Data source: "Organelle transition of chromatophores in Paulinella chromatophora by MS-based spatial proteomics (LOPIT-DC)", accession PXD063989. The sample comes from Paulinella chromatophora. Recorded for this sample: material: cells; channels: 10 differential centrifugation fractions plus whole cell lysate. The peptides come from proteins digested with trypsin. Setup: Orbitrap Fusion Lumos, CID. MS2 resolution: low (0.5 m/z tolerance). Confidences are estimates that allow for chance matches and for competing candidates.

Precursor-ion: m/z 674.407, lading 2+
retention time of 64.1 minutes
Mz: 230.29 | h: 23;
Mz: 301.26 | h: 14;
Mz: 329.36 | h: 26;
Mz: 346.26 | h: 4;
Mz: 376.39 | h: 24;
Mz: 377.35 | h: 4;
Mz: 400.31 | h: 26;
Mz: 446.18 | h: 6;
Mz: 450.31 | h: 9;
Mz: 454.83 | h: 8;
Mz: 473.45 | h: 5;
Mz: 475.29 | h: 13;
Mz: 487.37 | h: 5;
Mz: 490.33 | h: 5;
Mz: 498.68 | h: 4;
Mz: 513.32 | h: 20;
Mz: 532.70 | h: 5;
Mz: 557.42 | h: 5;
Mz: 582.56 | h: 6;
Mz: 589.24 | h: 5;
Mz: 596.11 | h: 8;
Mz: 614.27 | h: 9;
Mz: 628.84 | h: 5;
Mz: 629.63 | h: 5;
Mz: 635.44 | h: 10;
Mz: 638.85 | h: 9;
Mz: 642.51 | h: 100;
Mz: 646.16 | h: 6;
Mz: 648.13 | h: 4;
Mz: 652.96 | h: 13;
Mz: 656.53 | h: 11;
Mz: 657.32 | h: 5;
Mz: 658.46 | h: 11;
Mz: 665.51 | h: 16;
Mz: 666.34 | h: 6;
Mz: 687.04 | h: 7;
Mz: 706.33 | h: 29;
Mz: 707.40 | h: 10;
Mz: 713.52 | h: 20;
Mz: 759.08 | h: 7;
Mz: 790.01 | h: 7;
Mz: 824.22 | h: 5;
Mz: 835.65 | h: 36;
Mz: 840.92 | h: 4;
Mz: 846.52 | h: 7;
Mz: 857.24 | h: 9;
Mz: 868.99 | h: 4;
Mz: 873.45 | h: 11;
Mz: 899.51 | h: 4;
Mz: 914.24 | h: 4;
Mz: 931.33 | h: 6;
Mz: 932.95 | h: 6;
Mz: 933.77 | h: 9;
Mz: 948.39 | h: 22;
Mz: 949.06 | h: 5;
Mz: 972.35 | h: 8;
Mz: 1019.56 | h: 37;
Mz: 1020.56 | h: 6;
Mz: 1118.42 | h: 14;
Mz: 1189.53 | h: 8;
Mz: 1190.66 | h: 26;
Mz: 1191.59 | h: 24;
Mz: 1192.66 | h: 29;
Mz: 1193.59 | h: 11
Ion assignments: y1 +K[+229.1629] = 376.39, y2 +V = 475.29, y3 +C[+57.0215] = 635.44, y4 +A = 706.33, y5 +E = 835.65, y6 +L = 948.39, y7 +A = 1019.56, b1 +[+229.1629]-V = 329.36, b2 +A = 400.31, b3 +L = 513.32, b4 +E = 642.51, b5 +A = 713.52, b6 +C[+57.0215] = 873.45, a1 = 301.26, precursor-18(2+) = 665.51, y1 isotope = 377.35, y4 isotope = 707.40, y7 isotope = 1020.56
Best match: [+229.1629]-VALEAC[+57.0215]VK[+229.1629] (very strong)
Molecular formula: C54[13C]8H108N12[15N]2O16S
Explained intensity: 52%
Cleavages seen: 7 of 7